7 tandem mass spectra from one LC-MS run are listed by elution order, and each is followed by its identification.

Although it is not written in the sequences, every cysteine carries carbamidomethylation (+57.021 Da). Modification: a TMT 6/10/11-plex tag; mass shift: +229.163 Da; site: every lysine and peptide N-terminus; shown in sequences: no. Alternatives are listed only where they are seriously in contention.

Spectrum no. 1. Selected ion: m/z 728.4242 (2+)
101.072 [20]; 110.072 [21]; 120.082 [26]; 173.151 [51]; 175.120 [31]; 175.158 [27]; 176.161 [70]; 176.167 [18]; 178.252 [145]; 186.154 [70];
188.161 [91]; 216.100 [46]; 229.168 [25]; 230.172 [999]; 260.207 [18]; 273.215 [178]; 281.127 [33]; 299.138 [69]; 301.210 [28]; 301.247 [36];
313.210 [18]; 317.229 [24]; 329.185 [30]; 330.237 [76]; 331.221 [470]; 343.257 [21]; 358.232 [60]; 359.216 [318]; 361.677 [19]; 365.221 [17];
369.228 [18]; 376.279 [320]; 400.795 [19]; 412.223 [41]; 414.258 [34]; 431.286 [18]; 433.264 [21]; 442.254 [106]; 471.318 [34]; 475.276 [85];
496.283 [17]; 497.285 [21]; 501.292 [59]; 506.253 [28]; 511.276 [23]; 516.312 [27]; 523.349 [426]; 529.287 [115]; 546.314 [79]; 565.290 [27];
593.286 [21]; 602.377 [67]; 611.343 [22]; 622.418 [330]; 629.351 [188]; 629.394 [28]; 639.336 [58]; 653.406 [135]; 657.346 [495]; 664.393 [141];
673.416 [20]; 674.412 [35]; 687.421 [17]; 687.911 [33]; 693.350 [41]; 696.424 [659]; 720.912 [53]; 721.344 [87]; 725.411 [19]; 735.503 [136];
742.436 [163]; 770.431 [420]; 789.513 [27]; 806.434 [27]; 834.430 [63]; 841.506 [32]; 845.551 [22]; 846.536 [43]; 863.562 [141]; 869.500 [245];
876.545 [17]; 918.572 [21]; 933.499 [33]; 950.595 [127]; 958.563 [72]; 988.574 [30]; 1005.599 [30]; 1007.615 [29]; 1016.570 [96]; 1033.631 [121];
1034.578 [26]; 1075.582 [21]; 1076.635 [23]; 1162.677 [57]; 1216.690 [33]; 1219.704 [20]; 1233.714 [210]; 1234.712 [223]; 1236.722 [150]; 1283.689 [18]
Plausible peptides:
* EM(ox)SQIVFK	0.99
Peaks accounted for: 376.279 = y(1), 523.349 = y(2), 622.418 = y(3), 735.503 = y(4), 863.562 = y(5), 950.595 = y(6), 359.216 = b(1), 506.253 = b(2), 593.286 = b(3), 721.344 = b(4), 834.430 = b(5), 933.499 = b(6), 846.536 = y(5)-NH3, 1033.631 = y(7)-CH4SO, 442.254 = b(2)-CH4SO, 529.287 = b(3)-CH4SO, 657.346 = b(4)-CH4SO, 770.431 = b(5)-CH4SO, 869.500 = b(6)-CH4SO, 1016.570 = b(7)-CH4SO, 331.221 = a(1), 565.290 = a(3), 693.350 = a(4), 806.434 = a(5), 696.424 = p-CH4SO^2, 329.185 = internal-SQI, 101.072 = imm. Q, 120.082 = imm. F, 230.172 = cleaved tag

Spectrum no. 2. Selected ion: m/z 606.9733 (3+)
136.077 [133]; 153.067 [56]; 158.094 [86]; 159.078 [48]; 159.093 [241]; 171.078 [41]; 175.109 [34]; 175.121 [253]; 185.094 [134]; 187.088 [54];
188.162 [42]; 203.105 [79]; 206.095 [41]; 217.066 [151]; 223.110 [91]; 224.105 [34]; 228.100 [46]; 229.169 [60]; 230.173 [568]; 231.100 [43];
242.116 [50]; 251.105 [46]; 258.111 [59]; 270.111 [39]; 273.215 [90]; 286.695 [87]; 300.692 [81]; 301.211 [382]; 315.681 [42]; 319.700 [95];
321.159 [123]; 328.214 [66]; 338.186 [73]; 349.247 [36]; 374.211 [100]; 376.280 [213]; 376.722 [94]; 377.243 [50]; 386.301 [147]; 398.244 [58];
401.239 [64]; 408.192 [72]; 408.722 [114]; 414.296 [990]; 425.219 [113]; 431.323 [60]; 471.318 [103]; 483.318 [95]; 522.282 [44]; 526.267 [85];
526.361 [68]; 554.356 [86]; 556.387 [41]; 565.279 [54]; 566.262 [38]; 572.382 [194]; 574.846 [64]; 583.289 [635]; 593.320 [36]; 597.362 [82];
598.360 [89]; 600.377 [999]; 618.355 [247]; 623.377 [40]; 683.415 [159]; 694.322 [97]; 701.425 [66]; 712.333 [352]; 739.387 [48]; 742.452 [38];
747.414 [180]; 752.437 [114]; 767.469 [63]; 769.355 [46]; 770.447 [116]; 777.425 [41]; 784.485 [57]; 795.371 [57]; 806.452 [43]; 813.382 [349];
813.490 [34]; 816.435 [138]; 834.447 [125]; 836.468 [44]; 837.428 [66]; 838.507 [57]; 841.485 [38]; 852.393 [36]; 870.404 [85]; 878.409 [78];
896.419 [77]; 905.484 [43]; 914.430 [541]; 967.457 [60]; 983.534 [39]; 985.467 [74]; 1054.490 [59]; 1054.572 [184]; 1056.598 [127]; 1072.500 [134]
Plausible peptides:
* ALWM(ox)SATTEGTSYR	0.99
Peaks accounted for: 175.121 = y(1), 338.186 = y(2), 425.219 = y(3), 526.267 = y(4), 583.289 = y(5), 712.333 = y(6), 813.382 = y(7), 914.430 = y(8), 985.467 = y(9), 1072.500 = y(10), 301.211 = b(1), 414.296 = b(2), 600.377 = b(3), 747.414 = b(4), 834.447 = b(5), 905.484 = b(6), 158.094 = y(1)-NH3, 321.159 = y(2)-NH3, 408.192 = y(3)-NH3, 565.279 = y(5)-H2O, 566.262 = y(5)-NH3, 694.322 = y(6)-H2O, 795.371 = y(7)-H2O, 896.419 = y(8)-H2O, 967.457 = y(9)-H2O, 1054.490 = y(10)-H2O, 683.415 = b(4)-CH4SO, 770.447 = b(5)-CH4SO, 816.435 = b(5)-H2O, 841.485 = b(6)-CH4SO, 273.215 = a(1), 386.301 = a(2), 572.382 = a(3), 806.452 = a(5), 159.078 = internal-SA, 175.109 = internal-TT-CO, 185.094 = internal-TT-H2O, 203.105 = internal-TT, 223.110 = internal-SY-CO, 231.100 = internal-TE, 251.105 = internal-SY, 136.077 = imm. Y, 159.093 = imm. W, 230.173 = cleaved tag

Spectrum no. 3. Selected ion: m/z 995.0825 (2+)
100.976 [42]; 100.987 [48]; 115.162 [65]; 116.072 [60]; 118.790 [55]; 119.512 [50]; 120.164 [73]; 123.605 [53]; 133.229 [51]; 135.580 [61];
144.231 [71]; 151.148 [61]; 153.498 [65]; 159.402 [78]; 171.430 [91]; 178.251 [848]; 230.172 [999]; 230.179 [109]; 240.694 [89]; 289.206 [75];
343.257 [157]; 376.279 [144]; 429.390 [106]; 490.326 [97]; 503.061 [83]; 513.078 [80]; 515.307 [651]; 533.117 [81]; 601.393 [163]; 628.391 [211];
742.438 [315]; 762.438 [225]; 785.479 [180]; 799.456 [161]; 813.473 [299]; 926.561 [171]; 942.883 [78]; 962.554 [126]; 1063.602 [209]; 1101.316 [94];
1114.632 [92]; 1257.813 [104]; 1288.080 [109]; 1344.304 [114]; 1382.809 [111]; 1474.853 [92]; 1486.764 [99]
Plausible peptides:
* LGDINAITSIANSNK	0.99
Peaks accounted for: 376.279 = y(1), 490.326 = y(2), 762.438 = y(5), 962.554 = y(7), 1063.602 = y(8), 1474.853 = y(12), 343.257 = b(1), 515.307 = b(3), 628.391 = b(4), 742.438 = b(5), 813.473 = b(6), 926.561 = b(7), 1114.632 = b(9), 785.479 = a(6), 230.172 = cleaved tag

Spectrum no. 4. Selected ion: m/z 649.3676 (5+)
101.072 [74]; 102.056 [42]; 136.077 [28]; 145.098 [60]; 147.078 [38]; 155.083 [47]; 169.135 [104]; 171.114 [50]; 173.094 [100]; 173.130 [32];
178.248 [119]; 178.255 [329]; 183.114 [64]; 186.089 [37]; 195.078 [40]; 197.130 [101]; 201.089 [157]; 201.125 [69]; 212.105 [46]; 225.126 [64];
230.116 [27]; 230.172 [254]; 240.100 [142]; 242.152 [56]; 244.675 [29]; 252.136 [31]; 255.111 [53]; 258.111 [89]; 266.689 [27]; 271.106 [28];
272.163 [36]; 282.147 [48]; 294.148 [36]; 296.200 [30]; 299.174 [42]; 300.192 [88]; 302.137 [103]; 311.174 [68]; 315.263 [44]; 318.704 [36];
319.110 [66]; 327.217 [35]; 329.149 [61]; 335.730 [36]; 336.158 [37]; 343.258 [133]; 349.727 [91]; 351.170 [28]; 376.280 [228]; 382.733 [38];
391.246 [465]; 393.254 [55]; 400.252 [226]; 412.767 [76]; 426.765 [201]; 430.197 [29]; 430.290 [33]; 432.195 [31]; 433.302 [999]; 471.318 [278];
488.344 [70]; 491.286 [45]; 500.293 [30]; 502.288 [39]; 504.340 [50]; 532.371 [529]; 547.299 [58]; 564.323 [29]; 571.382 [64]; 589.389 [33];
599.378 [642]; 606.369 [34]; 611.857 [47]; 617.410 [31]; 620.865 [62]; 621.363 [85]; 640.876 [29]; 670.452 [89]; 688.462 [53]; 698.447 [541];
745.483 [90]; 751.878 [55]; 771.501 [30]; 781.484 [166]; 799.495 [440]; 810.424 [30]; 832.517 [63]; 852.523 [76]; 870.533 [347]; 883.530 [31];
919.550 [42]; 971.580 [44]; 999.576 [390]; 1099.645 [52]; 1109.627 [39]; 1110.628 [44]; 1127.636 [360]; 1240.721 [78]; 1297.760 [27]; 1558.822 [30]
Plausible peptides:
* LQQVTAEQLGM(ox)NPVLTVAANSSGGVVGK	0.99
Peaks accounted for: 376.280 = y(1), 433.302 = y(2), 532.371 = y(3), 266.689 = y(3)^2, 688.462 = y(5), 745.483 = y(6), 832.517 = y(7), 919.550 = y(8), 343.258 = b(1), 471.318 = b(2), 599.378 = b(3), 698.447 = b(4), 799.495 = b(5), 870.533 = b(6), 999.576 = b(7), 1127.636 = b(8), 1240.721 = b(9), 1558.822 = b(12), 781.484 = b(5)-H2O, 852.523 = b(6)-H2O, 1109.627 = b(8)-H2O, 315.263 = a(1), 571.382 = a(3), 670.452 = a(4), 771.501 = a(5), 971.580 = a(7), 1099.645 = a(8), 145.098 = internal-TA-CO, 155.083 = internal-TA-H2O, 169.135 = internal-PV-CO, 171.114 = internal-LG, 173.094 = internal-TA, 173.130 = internal-VT-CO, 183.114 = internal-VT-H2O, 186.089 = internal-AN, 197.130 = internal-PV, 201.089 = internal-AE, 201.125 = internal-VT, 212.105 = internal-NP, 230.116 = internal-EQ-CO, 240.100 = internal-EQ-H2O, 242.152 = internal-QL, 258.111 = internal-EQ, 272.163 = internal-VTA, 299.174 = internal-QLG, 302.137 = internal-TAE, 311.174 = internal-NPV, 319.110 = internal-GM(ox)N, 329.149 = internal-AEQ, 430.197 = internal-TAEQ, 432.195 = internal-LGM(ox)N, 101.072 = imm. Q, 102.056 = imm. E, 230.172 = cleaved tag, 1110.628 = b(8)-H2O 13C

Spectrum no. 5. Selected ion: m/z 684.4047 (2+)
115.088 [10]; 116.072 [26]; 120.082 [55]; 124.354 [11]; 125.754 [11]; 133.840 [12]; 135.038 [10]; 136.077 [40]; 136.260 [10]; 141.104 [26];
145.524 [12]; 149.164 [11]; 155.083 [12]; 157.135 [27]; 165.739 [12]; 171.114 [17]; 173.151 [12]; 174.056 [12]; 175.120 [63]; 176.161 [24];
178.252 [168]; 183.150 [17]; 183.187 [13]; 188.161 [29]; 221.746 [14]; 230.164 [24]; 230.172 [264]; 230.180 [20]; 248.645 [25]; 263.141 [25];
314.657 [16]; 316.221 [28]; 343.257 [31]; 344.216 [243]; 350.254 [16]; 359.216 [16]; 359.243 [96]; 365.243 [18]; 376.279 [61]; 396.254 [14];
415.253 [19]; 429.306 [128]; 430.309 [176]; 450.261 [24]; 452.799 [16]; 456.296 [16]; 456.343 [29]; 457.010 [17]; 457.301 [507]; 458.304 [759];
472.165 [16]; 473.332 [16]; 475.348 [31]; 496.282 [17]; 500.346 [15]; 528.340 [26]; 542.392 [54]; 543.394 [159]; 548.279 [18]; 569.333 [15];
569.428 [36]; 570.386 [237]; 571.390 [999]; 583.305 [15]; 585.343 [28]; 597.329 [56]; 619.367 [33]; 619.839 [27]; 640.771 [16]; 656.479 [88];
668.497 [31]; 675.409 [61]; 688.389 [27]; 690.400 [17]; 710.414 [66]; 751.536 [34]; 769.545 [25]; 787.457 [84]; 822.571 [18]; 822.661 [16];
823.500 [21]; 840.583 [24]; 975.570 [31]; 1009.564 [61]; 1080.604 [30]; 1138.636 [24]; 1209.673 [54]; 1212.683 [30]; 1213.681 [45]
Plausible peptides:
* YGFLIADALR	0.90
Peaks accounted for: 175.120 = y(1), 359.243 = y(3), 975.570 = y(9), 450.261 = b(2), 597.329 = b(3), 710.414 = b(4), 823.500 = b(5), 1009.564 = b(7), 1080.604 = b(8), 365.243 = a(1), 569.333 = a(3), 120.082 = imm. F, 136.077 = imm. Y, 230.172 = cleaved tag

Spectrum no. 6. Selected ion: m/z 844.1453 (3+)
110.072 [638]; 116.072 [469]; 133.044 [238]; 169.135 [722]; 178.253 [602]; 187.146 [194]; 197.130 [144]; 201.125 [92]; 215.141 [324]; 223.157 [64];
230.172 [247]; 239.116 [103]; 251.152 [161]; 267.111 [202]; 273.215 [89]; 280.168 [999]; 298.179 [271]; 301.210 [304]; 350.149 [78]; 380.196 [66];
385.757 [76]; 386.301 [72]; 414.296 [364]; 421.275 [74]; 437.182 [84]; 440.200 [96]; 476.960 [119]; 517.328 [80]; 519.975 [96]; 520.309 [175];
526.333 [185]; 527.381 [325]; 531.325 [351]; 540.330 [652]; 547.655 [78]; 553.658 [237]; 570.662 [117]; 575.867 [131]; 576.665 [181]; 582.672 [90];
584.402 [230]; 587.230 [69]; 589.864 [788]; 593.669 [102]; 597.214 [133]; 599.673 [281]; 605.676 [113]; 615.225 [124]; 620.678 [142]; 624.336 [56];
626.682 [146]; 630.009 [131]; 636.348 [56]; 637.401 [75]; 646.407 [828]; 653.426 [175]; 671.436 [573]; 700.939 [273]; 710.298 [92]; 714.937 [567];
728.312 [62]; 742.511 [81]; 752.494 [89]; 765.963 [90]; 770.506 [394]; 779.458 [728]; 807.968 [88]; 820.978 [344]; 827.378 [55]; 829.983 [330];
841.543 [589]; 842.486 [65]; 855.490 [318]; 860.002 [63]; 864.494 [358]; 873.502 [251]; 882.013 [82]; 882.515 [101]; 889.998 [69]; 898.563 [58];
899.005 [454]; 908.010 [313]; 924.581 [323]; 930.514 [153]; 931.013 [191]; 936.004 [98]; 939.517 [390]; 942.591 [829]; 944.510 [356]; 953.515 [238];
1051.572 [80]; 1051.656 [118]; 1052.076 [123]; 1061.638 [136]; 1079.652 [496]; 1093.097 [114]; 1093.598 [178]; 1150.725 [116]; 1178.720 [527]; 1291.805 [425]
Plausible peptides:
* AILGSVATHVLHETSCPVTIVP	0.99
Peaks accounted for: 116.072 = y(1), 215.141 = y(2), 301.210 = b(1), 414.296 = b(2), 527.381 = b(3), 584.402 = b(4), 671.436 = b(5), 770.506 = b(6), 841.543 = b(7), 942.591 = b(8), 1079.652 = b(9), 540.330 = b(9)^2, 1178.720 = b(10), 589.864 = b(10)^2, 1291.805 = b(11), 646.407 = b(11)^2, 714.937 = b(12)^2, 779.458 = b(13)^2, 829.983 = b(14)^2, 873.502 = b(15)^2, 953.515 = b(16)^2, 1051.572 = b(18)^2, 197.130 = y(2)-H2O, 653.426 = b(5)-H2O, 752.494 = b(6)-H2O, 924.581 = b(8)-H2O, 1061.638 = b(9)-H2O, 531.325 = b(9)-H2O^2, 637.401 = b(11)-H2O^2, 820.978 = b(14)-H2O^2, 864.494 = b(15)-H2O^2, 944.510 = b(16)-H2O^2, 1093.097 = b(19)-H2O^2, 273.215 = a(1), 386.301 = a(2), 742.511 = a(6), 1051.656 = a(9), 1150.725 = a(10), 201.125 = internal-VT, 223.157 = internal-LH-CO, 239.116 = internal-TH, 251.152 = internal-LH, 267.111 = internal-HE, 280.168 = internal-PVT-H2O, 298.179 = internal-PVT, 380.196 = internal-LHE, 110.072 = imm. H, 133.044 = imm. C(cam), 230.172 = cleaved tag, 1052.076 = b(18)^2 13C, 1093.598 = b(19)-H2O^2 13C

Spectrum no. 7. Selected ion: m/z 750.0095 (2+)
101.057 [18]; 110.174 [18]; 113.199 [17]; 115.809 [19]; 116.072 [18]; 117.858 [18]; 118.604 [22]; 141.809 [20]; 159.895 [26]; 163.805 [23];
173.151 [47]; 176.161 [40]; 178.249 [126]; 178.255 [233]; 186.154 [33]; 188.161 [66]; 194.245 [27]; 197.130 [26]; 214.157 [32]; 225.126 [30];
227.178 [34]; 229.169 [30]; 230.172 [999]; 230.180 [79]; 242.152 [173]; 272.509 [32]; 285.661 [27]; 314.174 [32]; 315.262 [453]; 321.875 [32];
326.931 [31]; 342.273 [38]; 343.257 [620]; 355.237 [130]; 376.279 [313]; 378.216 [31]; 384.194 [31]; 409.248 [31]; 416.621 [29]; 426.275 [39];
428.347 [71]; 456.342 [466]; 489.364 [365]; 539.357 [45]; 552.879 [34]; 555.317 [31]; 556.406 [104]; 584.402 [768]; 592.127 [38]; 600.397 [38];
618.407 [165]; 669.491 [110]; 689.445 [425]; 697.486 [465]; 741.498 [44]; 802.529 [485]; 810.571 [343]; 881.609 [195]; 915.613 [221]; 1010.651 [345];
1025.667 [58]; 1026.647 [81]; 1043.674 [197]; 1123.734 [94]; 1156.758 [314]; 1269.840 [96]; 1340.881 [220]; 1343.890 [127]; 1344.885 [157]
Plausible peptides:
* IIQIIAELK	0.99
Peaks accounted for: 376.279 = y(1), 489.364 = y(2), 618.407 = y(3), 689.445 = y(4), 802.529 = y(5), 915.613 = y(6), 1043.674 = y(7), 1156.758 = y(8), 343.257 = b(1), 456.342 = b(2), 584.402 = b(3), 697.486 = b(4), 810.571 = b(5), 881.609 = b(6), 1010.651 = b(7), 1123.734 = b(8), 600.397 = y(3)-H2O, 1025.667 = y(7)-H2O, 1026.647 = y(7)-NH3, 315.262 = a(1), 428.347 = a(2), 556.406 = a(3), 669.491 = a(4), 741.498 = p-NH3^2, 214.157 = internal-IQ-CO, 227.178 = internal-II, 242.152 = internal-IQ, 314.174 = internal-IAE, 355.237 = internal-IQI, 426.275 = internal-QIIA, 230.172 = cleaved tag

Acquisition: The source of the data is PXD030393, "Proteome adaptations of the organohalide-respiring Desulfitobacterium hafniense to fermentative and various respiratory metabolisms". Sample: Desulfitobacterium hafniense DCB-2. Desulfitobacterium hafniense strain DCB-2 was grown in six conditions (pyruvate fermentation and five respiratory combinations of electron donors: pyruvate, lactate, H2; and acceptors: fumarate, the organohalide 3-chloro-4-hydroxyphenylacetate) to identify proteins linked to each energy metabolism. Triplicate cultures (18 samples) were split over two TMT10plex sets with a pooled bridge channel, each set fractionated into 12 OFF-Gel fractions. Experimental condition: strain: DCB-2; material: cells; extract: OFF-Gel peptide fraction; fraction: 07. Proteolysis was carried out with trypsin. Instrument and fragmentation method: Orbitrap Fusion Lumos, HCD.